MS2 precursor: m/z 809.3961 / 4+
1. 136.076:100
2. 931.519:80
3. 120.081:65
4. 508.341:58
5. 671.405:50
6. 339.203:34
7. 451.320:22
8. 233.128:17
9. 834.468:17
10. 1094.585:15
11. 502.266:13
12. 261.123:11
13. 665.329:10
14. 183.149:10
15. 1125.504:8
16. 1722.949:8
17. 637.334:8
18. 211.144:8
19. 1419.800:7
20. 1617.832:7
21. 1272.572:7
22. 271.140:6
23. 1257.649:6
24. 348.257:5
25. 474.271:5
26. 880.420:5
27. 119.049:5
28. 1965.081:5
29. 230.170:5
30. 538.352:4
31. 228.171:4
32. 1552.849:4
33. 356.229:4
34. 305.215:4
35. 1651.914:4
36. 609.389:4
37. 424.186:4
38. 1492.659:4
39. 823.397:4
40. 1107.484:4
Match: VGNIEYFGMGGFYGFPLQYYPYYGK(tmtpro), confident
PTMs: a TMTpro tag on K25
Calculated mass: 3233.5533 Da
Mass error: +0.6 ppm
Protein match: Sodium/potassium-transporting ATPase subunit beta-1 (Atp1b1, P07340)
Organism: Rattus norvegicus
Precursor neutral mass: 3233.555 Da
Stretches of unproven order: V1-N3, I4-F7, M9-G11, Y13-G14, F15-Q18
Labelled peaks:
- 120.081: immonium F
- 136.076: immonium Y
- 183.149: internal-PL-CO
- 211.144: internal-PL
- 233.128: internal-YP-CO
- 261.123: internal-YP
- 271.140: b3
- 305.215: tag ion
- 339.203: internal-PLQ
- 424.186: internal-YYP
- 451.320: y1
- 502.266: internal-PLQY
- 508.341: y2
- 665.329: internal-PLQYY
- 671.405: y3
- 823.397: b7
- 834.468: y4
- 880.420: b8
- 931.519: y5
- 1094.585: y6
- 1107.484: b11-H2O
- 1125.504: b11
- 1257.649: y7
- 1272.572: b12
- 1492.659: b14

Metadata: Sample organism: Rattus norvegicus. Sample conditions: material: hippocampus; time: aged (70 weeks old at start); tmt mix: ethanol gavage and water gavage rats; fraction: 16. Proteolytic enzyme: trypsin. The mass spectrometer used for acquisition was Q Exactive HF.